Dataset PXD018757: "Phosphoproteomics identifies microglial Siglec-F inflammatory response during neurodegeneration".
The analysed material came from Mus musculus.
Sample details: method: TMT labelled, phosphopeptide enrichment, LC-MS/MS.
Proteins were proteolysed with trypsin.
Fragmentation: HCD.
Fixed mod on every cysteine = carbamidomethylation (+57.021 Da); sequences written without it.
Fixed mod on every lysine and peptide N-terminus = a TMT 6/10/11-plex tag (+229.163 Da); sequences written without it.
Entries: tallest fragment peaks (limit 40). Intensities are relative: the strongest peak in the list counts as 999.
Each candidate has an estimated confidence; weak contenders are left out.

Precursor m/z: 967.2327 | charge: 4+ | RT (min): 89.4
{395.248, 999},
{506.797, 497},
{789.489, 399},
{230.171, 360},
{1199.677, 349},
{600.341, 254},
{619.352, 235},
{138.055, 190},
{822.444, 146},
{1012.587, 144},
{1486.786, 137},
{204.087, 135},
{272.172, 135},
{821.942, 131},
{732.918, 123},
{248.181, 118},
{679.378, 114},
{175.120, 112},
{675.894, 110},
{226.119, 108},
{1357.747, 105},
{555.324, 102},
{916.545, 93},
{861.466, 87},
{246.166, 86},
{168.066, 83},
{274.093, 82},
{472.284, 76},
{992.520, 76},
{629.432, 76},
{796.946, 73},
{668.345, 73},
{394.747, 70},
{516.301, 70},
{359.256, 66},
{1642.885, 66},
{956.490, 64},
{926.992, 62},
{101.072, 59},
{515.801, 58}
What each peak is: 101.072 is immonium Q | 175.120 is y1 | 226.119 is internal-PQ | 230.171 is tag ion | 272.172 is y2 | 395.248 is b3++ | 472.284 is b5++ | 506.797 is b6-H3PO4++ | 555.324 is b7-H3PO4++ | 600.341 is y8++ | 619.352 is b8-H3PO4++ | 629.432 is y3 | 668.345 is b8++ | 675.894 is b9-H3PO4++ | 679.378 is y10++ | 732.918 is b10-H3PO4++ | 789.489 is b3 | 796.946 is b11-H3PO4++ | 821.942 is y13++ | 822.444 is y13++ 13C | 861.466 is b12-H3PO4++ | 916.545 is y6 | 1012.587 is b6-H3PO4 | 1199.677 is y8 | 1357.747 is y10 | 1486.786 is y11 | 1642.885 is y13
Top hit: SKDPGS[Phospho]PQLNQEAM[Oxidation]ADGVEGTPWSAEKPR
Match confidence: near certain
Modifications: phosphorylation on S6 and oxidation on M14 | Elemental formula: C154[13C]12H265N41[15N]3O57PS | Precursor error: +1.4 ppm | Matched intensity: 82% | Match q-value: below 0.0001 | Order not shown by the fragments: S1-D3, P4-G5, S6-Q8, L9-D16, G17-V18, G20-T21, P22-W23, S24-E26